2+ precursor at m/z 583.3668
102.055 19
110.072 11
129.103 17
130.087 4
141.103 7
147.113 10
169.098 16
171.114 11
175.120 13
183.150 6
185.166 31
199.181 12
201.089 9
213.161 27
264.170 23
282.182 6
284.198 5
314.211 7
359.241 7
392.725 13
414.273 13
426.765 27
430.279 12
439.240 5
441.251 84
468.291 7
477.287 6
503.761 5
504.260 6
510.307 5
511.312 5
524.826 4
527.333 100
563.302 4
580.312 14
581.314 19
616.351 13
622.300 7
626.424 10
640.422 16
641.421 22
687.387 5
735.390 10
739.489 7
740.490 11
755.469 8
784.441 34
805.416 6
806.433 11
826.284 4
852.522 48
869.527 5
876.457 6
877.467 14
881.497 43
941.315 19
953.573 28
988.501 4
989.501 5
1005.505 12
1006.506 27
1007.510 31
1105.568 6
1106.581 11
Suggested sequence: VLTPEVIGPIK
Assignment confidence: confident
Mods: none
Matched intensity: 26%
Bonds covered: 6 of 10
Protein: Conserved hypothetical integral membrane protein (SAMN02745219_01008, A0A1M6DUS0)
Position in protein: 391-401
Residues the ladder does not order: V1-L2, V6-I7, G8-I10
Assignments: E immonium at 102.055, y1-18 at 129.103, y1-17 at 130.087, y1 at 147.113, a2 at 185.166, b2 at 213.161, b3 at 314.211, y4 at 414.273, y8(2+) at 426.765, y9(2+) at 477.287, y10-18(2+) at 524.826, y6 at 626.424, y7 at 755.469, y8 at 852.522, y9 at 953.573
Apparently also in the isolation window: ILDHTPGAAEVLPAIAR (3+, m/z 582.00): y1 at 175.120, y3 at 359.241, y4 at 430.279, y5 at 527.333, b5 at 580.312, y6 at 640.422, y7 at 739.489, b9 at 876.457, b10 at 1005.505

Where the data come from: Taxon: Desulfofundulus sp. TPOSR. Recorded for this sample: strain: TPOSR (DSM 110707); genome: GCF_011393055.1; material: cells; treatment: lactate (20 mM) as electron donor; time: mid-exponential phase. The digest was prepared with trypsin. MS instrument: Orbitrap Exploris 480 | fragmentation: HCD.